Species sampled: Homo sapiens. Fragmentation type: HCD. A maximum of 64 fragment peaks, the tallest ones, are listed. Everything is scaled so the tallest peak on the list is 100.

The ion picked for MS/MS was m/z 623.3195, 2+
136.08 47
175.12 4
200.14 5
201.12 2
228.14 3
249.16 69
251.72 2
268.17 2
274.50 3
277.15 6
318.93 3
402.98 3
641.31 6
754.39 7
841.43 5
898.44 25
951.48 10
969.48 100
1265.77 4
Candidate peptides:
- YIAGSLSTMFR, 0.99
PTMs: none
Chemical formula: C56H88N14O16S
Mass error: +1.7 ppm
Intensity explained: 88%
Source protein: Histone acetyltransferase type B catalytic subunit (HAT1, O14929)
Location: 78-88
Observed mass: 1244.624 Da
Order not fixed by the main ion series: Y1-I2, S7-F10
Fragment assignments: {"y9": 969.48, "a2": 249.16, "imm. Y": 136.08, "y8": 898.44, "y6": 754.39, "y5": 641.31, "b2": 277.15, "y7": 841.43, "y1": 175.12, "internal-SL": 201.12}